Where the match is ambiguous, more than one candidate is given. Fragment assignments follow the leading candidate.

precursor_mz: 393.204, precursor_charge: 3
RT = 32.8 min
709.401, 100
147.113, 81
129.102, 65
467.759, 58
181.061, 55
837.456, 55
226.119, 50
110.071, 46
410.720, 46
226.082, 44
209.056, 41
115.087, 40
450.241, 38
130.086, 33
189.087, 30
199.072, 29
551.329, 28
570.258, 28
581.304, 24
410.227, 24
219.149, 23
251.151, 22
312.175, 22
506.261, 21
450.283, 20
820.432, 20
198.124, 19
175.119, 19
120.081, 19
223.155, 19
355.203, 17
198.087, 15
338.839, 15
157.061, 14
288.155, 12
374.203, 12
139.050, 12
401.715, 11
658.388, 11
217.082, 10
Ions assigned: 120.081 F immonium; 129.102 y1-H2O; 130.086 y1-NH3; 147.113 y1; 198.124 int(PQ-CO); 226.082 b2-H2O; 226.119 int(PQ); 312.175 y8 3+; 355.203 y6 2+; 410.227 y7-H2O 2+; 410.720 y7-NH3 2+; 450.283 y3; 467.759 y8 2+; 551.329 y4; 709.401 y6; 820.432 y7-NH3; 837.456 y7
Call: ENPQGTTFRK (99%)
PTMs: none | Matched intensity: 56% | Bonds covered: 6 of 9 | From protein: Insulinase family protein (GQ588_05955, A0A857DJ78) | Protein positions: 217-226 | Species: Dehalobacter restrictus | Observed mass: 1176.590 Da

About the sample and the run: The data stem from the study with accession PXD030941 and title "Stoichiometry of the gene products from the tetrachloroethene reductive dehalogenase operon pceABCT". The sample originates from Dehalobacter restrictus. The digest was prepared with trypsin. Mass spectrometer: Orbitrap Exploris 480. Fragmentation method: HCD.